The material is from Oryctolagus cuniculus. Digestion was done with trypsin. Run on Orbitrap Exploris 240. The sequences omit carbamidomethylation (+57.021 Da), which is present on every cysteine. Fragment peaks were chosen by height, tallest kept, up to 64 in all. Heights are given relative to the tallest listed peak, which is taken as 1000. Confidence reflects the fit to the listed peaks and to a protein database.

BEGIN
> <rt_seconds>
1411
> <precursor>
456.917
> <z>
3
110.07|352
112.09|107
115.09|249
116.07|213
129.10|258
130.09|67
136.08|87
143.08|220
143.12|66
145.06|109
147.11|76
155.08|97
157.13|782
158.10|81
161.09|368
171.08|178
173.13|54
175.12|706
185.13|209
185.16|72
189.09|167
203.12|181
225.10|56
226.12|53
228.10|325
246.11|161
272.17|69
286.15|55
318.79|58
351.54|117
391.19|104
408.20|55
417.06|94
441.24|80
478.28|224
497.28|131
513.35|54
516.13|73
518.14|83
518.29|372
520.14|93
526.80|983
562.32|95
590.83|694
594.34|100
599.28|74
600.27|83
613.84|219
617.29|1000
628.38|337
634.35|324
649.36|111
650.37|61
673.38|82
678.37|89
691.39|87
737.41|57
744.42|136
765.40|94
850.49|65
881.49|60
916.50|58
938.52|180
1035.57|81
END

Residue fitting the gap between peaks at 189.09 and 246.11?
Observed 57.02, residue mass 57.02, matched to glycine (G).

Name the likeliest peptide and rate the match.
- TSGAPGNRPGSVIR	99%

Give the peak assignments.
R-NH3 immonium = 112.09, int(SG) = 145.06, int(PG) = 155.08, a2 = 161.09, b2-H2O = 171.08, y1 = 175.12, b2 = 189.09, int(GAP) = 226.12, b3-H2O = 228.10, b3 = 246.11, y9^2 = 478.28, y10-NH3^2 = 518.29, y10^2 = 526.80, y11^2 = 562.32, y12^2 = 590.83, y6 = 628.38, y13^2 = 634.35, y8-NH3 = 881.49, y9-NH3 = 938.52, y10-NH3 = 1035.57